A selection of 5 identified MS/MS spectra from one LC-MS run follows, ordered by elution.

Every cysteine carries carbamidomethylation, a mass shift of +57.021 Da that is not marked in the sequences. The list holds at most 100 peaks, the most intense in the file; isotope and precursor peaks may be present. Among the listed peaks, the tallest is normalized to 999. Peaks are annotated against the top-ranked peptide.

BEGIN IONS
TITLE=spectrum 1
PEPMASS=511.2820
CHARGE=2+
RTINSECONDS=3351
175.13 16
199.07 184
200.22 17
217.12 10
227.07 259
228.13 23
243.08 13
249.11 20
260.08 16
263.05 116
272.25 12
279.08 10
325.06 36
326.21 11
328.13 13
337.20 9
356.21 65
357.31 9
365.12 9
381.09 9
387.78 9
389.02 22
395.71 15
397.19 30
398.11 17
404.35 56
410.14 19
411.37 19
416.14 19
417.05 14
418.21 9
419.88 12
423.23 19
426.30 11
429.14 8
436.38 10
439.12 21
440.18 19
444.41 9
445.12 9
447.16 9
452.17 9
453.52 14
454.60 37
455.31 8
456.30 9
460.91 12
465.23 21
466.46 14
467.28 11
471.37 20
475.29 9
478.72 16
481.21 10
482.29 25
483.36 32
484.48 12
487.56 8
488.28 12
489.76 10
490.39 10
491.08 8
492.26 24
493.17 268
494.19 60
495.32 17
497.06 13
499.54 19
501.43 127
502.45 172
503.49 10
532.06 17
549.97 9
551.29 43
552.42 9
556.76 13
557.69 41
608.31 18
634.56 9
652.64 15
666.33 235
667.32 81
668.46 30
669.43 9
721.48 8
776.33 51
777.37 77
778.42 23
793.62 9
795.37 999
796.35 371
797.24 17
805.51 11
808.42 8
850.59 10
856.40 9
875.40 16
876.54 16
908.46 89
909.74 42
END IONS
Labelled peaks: 551.29 -> y5, 666.33 -> y6 +N[Deamidated], 795.37 -> y7 +E, 908.46 -> y8 +L, 227.07 -> b2 +IL, 356.21 -> b3 +E, 471.37 -> b4 +N[Deamidated], 777.37 -> y7-H2O, 199.07 -> a2, 502.45 -> precursor-H2O++, 357.31 -> b3 isotope, 552.42 -> y5 isotope, 667.32 -> y6 isotope, 796.35 -> y7 isotope
Proposed peptide: ILEN[Deamidated]GAYIK
Confidence in the match: confident
Molecular formula: C47H76N10O15
Calculated monoisotopic mass: 1020.5492 Da

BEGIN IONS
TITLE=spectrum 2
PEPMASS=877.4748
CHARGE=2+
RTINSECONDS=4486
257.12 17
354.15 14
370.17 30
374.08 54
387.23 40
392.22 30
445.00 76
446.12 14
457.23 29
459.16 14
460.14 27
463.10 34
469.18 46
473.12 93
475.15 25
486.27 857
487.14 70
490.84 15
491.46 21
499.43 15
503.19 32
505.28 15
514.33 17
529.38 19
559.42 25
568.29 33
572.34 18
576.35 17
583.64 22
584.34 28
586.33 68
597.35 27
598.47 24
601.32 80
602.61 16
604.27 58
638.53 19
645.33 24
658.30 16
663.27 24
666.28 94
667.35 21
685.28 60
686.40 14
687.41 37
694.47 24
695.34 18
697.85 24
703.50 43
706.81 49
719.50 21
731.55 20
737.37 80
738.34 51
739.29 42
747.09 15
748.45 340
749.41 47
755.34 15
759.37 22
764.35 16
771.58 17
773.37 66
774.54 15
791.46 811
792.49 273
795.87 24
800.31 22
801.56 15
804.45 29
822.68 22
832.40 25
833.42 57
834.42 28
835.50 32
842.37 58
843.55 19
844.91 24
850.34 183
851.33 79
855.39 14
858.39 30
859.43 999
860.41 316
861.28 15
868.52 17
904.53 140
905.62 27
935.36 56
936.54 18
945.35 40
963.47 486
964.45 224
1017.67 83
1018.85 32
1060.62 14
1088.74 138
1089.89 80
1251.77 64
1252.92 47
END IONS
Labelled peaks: 597.35 -> y5, 694.47 -> y6 +P, 791.46 -> y7 +P, 904.53 -> y8 +I, 1017.67 -> y9 +L, 1088.74 -> y10 +A, 1251.77 -> y11 +Y, 503.19 -> b4, 666.28 -> b5 +Y, 737.37 -> b6 +A, 850.34 -> b7 +L, 963.47 -> b8 +I, 832.40 -> b7-H2O, 475.15 -> a4, 667.35 -> b5 isotope, 792.49 -> y7 isotope, 851.33 -> b7 isotope, 905.62 -> y8 isotope, 964.45 -> b8 isotope, 1018.85 -> y9 isotope, 1089.89 -> y10 isotope, 1252.92 -> y11 isotope
Proposed peptide: YDSHYALIPPHVTLK
Confidence in the match: probable
Molecular formula: C83H124N20O22
Calculated monoisotopic mass: 1752.9199 Da

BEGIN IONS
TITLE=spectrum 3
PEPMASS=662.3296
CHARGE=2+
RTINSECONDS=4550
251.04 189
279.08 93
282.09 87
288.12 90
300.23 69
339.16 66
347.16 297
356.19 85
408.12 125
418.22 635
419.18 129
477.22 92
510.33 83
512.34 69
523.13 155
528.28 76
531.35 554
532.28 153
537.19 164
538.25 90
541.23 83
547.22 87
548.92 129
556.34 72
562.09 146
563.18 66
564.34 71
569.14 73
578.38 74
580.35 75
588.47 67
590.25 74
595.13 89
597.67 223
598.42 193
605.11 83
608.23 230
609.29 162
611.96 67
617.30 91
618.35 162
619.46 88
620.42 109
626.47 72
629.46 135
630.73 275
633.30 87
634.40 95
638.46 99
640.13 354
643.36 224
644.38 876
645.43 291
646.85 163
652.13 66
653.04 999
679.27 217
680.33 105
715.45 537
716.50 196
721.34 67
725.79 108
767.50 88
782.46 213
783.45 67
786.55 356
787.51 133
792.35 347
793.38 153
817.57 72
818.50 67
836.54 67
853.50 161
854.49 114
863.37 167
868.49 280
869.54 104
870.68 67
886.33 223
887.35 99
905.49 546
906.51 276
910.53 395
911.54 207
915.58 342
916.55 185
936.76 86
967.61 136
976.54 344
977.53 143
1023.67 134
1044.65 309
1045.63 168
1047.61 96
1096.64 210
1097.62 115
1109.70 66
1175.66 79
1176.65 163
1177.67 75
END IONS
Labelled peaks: 347.16 -> y3 +AEK, 418.22 -> y4 +A, 531.35 -> y5 +L, 644.38 -> y6 +L, 715.45 -> y7 +A, 786.55 -> y8 +A, 915.58 -> y9 +E, 1044.65 -> y10 +E, 279.08 -> b2 +DY, 408.12 -> b3 +E, 537.19 -> b4 +E, 608.23 -> b5 +A, 679.27 -> b6 +A, 792.35 -> b7 +L, 905.49 -> b8 +L, 976.54 -> b9 +A, 1047.61 -> b10 +A, 1176.65 -> b11 +E, 626.47 -> y6-H2O, 590.25 -> b5-H2O, 251.04 -> a2, 580.35 -> a5, 653.04 -> precursor-H2O++, 419.18 -> y4 isotope, 532.28 -> y5 isotope, 645.43 -> y6 isotope, 680.33 -> b6 isotope, 716.50 -> y7 isotope, 787.51 -> y8 isotope, 793.38 -> b7 isotope, 906.51 -> b8 isotope, 916.55 -> y9 isotope, 977.53 -> b9 isotope, 1045.63 -> y10 isotope, 1177.67 -> b11 isotope
Proposed peptide: DYEEAALLAAEK via the M+1 peak
Confidence in the match: confident
Molecular formula: C58H91N13O22
Calculated monoisotopic mass: 1321.6402 Da

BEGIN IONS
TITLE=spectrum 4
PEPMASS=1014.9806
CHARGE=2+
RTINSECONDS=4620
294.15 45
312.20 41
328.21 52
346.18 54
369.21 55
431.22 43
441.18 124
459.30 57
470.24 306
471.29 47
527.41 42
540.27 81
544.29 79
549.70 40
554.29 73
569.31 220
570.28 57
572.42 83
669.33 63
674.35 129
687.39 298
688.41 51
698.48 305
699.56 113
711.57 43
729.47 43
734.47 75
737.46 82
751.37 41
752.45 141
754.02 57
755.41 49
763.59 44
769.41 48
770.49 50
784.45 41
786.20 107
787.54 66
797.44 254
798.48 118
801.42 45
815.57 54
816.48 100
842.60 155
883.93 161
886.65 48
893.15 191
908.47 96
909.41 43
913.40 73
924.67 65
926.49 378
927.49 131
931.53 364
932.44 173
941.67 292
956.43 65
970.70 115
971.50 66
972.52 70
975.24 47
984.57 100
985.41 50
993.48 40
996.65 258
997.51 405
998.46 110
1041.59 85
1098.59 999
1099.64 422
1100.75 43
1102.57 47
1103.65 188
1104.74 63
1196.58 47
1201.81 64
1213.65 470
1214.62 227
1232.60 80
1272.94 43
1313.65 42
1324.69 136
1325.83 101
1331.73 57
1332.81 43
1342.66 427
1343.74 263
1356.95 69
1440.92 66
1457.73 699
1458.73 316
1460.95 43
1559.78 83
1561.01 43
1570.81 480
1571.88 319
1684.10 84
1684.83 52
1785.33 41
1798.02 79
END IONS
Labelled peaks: 369.21 -> y3 +HGR, 470.24 -> y4 +T, 569.31 -> y5 +V, 698.48 -> y6 +E, 797.44 -> y7 +V, 926.49 -> y8 +E, 1041.59 -> y9 +D, 1098.59 -> y10 +G, 1213.65 -> y11 +N[Deamidated], 1342.66 -> y12 +E, 1457.73 -> y13 +D, 729.47 -> y13++, 1570.81 -> y14 +I, 786.20 -> y14++, 1684.10 -> y15 +I, 842.60 -> y15++, 893.15 -> y16++ +T, 941.67 -> y17++ +P, 346.18 -> b3 +FPT, 459.30 -> b4 +I, 572.42 -> b5 +I, 687.39 -> b6 +D, 816.48 -> b7 +E, 931.53 -> b8 +N[Deamidated], 1103.65 -> b10 +GD, 1232.60 -> b11 +E, 1331.73 -> b12 +V, 1559.78 -> b14 +EV, 1798.02 -> b16 +TH, 908.47 -> y8-H2O, 1196.58 -> y11-NH3, 1324.69 -> y12-H2O, 883.93 -> y16-H2O++, 328.21 -> b3-H2O, 441.18 -> b4-H2O, 554.29 -> b5-H2O, 669.33 -> b6-H2O, 913.40 -> b8-H2O, 970.70 -> b9-H2O, 1313.65 -> b12-H2O, 431.22 -> a4, 544.29 -> a5, 471.29 -> y4 isotope, 570.28 -> y5 isotope, 688.41 -> b6 isotope, 699.56 -> y6 isotope, 909.41 -> y8-H2O isotope, 927.49 -> y8 isotope, 932.44 -> b8 isotope, 1099.64 -> y10 isotope, 1104.74 -> b10 isotope, 1325.83 -> y12-H2O isotope, 1332.81 -> b12 isotope, 1343.74 -> y12 isotope, 1458.73 -> y13 isotope, 1571.88 -> y14 isotope
Proposed peptide: FPTIIDEN[Deamidated]GDEVEVTHGR
Confidence in the match: confident
Molecular formula: C87H133N23O33
Calculated monoisotopic mass: 2027.9436 Da

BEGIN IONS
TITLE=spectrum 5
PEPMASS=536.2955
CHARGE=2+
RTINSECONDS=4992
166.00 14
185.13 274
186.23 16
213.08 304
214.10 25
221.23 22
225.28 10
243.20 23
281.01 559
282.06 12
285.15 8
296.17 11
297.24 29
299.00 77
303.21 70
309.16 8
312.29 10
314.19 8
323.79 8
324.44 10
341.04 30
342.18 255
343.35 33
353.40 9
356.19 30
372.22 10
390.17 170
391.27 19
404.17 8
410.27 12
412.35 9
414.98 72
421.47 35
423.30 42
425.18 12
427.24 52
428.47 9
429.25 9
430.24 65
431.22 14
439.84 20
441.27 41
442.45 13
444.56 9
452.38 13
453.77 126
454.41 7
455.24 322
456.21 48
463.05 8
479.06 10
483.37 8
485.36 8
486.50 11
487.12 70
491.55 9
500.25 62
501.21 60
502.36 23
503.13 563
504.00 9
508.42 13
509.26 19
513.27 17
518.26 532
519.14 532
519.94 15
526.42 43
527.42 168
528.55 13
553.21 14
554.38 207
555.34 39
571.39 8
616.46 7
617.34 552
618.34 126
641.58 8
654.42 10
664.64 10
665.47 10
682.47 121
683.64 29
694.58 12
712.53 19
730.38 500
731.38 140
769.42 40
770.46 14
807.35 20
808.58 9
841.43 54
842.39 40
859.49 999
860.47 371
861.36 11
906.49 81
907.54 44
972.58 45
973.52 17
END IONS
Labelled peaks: 303.21 -> y2 +HF, 390.17 -> y3 +S, 518.26 -> y4 +Q, 617.34 -> y5 +V, 730.38 -> y6 +L, 859.49 -> y7 +E, 430.24 -> y7++, 972.58 -> y8 +L, 213.08 -> b2 +VL, 342.18 -> b3 +E, 455.24 -> b4 +L, 554.38 -> b5 +V, 682.47 -> b6 +Q, 769.42 -> b7 +S, 906.49 -> b8 +H, 453.77 -> b8++, 500.25 -> y4-H2O, 841.43 -> y7-H2O, 185.13 -> a2, 526.42 -> a5, 527.42 -> precursor-H2O++, 391.27 -> y3 isotope, 456.21 -> b4 isotope, 555.34 -> b5 isotope, 618.34 -> y5 isotope, 683.64 -> b6 isotope, 731.38 -> y6 isotope, 770.46 -> b7 isotope, 860.47 -> y7 isotope, 907.54 -> b8 isotope, 973.52 -> y8 isotope
Proposed peptide: VLELVQSHF
Confidence in the match: confident
Molecular formula: C50H78N12O14
Calculated monoisotopic mass: 1070.5760 Da

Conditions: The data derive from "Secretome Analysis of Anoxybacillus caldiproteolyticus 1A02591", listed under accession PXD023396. The sample under study is from Thermaerobacillus caldiproteolyticus. Secreted proteases of a thermophilic deep-sea hydrothermal vent bacterium were surveyed to understand its role in organic nitrogen degradation. The strain was grown in casein medium and the culture supernatant proteome was analysed in a single run. Culture supernatant after 12 h at 55°C in casein medium; proteins precipitated with TCA/acetone, denatured in guanidine-HCl, reduced, alkylated, trypsin digested, ZipTip C18 desalted; LC-MS/MS on LTQ Orbitrap Elite. The sample: strain: 1A02591; material: culture supernatant (secretome); medium: casein medium (0.3% casein, 0.2% yeast extract, artificial seawater, pH 7.5); time: 12 h growth at 55°C; extract: TCA/acetone precipitated proteins, trypsin digest; genome: JAEILW000000000. Peptides were generated by digestion with trypsin. The instrument was LTQ Orbitrap Elite, and the fragmentation method was CID. Fragment m/z values are accurate only to about 0.5.